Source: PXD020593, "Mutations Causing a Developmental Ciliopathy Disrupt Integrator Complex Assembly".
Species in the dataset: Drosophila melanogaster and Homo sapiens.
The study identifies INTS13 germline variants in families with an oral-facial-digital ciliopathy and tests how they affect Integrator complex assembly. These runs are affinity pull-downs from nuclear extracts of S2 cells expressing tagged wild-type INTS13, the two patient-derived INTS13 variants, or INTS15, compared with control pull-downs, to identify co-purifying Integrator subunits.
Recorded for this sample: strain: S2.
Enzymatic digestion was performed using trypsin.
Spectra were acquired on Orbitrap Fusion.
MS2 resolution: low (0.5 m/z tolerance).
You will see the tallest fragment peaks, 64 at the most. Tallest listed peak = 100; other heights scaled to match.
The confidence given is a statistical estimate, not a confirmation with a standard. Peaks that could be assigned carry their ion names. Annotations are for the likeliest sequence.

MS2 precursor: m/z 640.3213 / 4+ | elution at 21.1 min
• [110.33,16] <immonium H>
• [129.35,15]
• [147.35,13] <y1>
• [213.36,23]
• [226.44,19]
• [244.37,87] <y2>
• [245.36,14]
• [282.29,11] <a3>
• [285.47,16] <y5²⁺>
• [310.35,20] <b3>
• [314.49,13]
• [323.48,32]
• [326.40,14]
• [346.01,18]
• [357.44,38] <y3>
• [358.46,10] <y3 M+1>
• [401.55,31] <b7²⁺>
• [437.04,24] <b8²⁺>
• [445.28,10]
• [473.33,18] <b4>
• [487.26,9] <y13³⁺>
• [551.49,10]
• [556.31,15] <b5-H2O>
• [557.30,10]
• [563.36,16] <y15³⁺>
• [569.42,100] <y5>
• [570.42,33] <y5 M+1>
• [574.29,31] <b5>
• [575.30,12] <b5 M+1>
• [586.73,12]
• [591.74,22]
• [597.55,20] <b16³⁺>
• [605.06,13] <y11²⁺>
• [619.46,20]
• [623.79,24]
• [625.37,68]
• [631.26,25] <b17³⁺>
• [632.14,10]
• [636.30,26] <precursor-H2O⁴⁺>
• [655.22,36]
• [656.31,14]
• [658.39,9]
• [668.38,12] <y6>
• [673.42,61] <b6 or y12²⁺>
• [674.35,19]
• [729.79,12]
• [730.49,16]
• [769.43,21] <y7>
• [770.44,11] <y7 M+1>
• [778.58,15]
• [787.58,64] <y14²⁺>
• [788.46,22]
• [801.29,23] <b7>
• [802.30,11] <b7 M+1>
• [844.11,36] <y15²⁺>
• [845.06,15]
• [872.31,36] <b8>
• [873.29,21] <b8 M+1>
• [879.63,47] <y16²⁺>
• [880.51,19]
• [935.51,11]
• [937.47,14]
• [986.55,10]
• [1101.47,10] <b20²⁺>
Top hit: N(+0.98)GHYTVQALDLHSHSQTVPDLPK
Est. probability: 0.90
Elemental formula: C112H172N32O37 | Bonds covered: 14 of 22 | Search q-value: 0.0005 | Organism: Drosophila melanogaster | Neutral mass: 2557.256 Da